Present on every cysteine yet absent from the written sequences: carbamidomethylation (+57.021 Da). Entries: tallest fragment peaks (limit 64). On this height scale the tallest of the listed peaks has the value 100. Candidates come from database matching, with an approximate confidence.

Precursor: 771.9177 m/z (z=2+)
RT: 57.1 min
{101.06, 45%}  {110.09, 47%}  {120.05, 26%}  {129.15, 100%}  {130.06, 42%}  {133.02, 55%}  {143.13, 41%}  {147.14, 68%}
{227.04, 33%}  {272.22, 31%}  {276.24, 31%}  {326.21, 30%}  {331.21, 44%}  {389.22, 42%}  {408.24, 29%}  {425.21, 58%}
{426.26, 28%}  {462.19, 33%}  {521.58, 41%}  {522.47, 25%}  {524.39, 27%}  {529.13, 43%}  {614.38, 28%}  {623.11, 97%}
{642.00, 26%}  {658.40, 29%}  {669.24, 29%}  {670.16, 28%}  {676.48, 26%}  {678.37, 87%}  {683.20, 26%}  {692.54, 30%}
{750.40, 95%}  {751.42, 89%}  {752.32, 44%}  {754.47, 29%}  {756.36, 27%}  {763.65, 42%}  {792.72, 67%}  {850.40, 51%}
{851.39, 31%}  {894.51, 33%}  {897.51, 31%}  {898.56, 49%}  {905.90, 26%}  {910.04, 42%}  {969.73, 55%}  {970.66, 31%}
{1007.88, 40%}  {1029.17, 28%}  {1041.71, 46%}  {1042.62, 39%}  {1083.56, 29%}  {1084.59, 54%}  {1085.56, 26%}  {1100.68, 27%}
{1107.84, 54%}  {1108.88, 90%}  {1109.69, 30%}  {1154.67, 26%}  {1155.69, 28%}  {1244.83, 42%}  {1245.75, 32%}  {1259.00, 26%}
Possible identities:
1. GIQHGSISNFLLEK	near certain, 99%
Formula: C69H111N19O21
Share of listed intensity explained: 34%
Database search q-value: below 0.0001
Protein: Myosin-B/C (O00936)
Ion assignments:
110.09  imm(H)
120.05  imm(F)
129.15  y1-18
143.13  a2
147.14  y1
276.24  y2
389.22  y3
408.24  a4
521.58  b10^2+
623.11  y11^2+
676.48  b7-17
850.40  y7
851.39  y7 isotope
894.51  b9
1041.71  b10
1042.62  b10 isotope
1107.84  y10
1154.67  b11
1244.83  y11
1245.75  y11 isotope

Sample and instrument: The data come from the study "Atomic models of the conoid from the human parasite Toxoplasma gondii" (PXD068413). Sample species: Toxoplasma gondii. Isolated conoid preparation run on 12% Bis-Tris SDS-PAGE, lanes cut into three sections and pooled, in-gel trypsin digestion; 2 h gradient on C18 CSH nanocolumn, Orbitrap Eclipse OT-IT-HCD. Enzyme used for proteolysis: trypsin. Mass spectrometer used: Orbitrap Eclipse. Fragment tolerance: 0.5 m/z.